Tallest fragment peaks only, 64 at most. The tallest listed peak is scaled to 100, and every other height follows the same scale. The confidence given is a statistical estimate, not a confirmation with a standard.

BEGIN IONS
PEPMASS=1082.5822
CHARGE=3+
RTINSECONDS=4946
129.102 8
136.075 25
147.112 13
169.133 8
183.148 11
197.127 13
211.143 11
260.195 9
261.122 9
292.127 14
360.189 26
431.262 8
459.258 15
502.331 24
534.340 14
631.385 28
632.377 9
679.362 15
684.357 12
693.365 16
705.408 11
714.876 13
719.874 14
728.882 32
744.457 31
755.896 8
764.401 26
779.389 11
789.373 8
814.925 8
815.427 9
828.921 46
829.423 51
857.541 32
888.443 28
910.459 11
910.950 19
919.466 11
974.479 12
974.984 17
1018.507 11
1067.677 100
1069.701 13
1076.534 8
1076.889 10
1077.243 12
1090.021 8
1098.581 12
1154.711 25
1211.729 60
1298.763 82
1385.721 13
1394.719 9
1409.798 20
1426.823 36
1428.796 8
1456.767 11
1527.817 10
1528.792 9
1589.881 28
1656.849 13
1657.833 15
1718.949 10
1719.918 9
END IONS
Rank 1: VPYVGDKEPLSSLAAEYQSGSPILLEK(gg)IK (99%)
Modifications: a diglycine remnant of ubiquitin on K27; Elemental formula: C147H237N35O47; Calculated mass: 3244.7231 Da; Precursor mass error: +0.5 ppm; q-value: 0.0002; Measured neutral mass: 3244.725 Da
Peak assignments: y1 (147.11); y2 (260.20); y3 (502.33); y5 (744.46); y6 (857.54); y8 (1067.68); y8²⁺ (534.34); y9 (1154.71); y10 (1211.73); y11 (1298.76); y12 (1426.82); y13 (1589.88); b2 (197.13); b3 (360.19); b4 (459.26); b8 (888.44); b10 (1098.58); b13 (1385.72); b13²⁺ (693.37); b14 (1456.77); b14²⁺ (728.88); b15 (1527.82); b15²⁺ (764.40); b16 (1656.85); b16²⁺ (828.92); b17²⁺ (910.46); b18²⁺ (974.48); b21²⁺ (1090.02); y1-H2O (129.10); y12-NH3 (1409.80); y12-NH3²⁺ (705.41); b13-H2O²⁺ (684.36); b14-H2O²⁺ (719.87); b15-NH3²⁺ (755.90); a2 (169.13); a4 (431.26); parent-NH3³⁺ (1076.89); int. PL-CO (183.15); int. PL (211.14); int. PY (261.12); int. YQ (292.13); Y immonium (136.08); b16²⁺ iso1 (829.42); b18²⁺ iso1 (974.98)

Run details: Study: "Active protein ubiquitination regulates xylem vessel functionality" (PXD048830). organism=Arabidopsis thaliana. Experimental condition: material: seedling; treatment: dexamethasone (DEX); dose: 10 uM; time: 6 h; medium: Murashige and Skoog medium; extract: ubiquitin remnant (K-ε-GG) peptide immunoprecipitation. Proteolytic enzyme: trypsin. Peptides were fragmented with HCD and the spectra were recorded on Q Exactive Plus.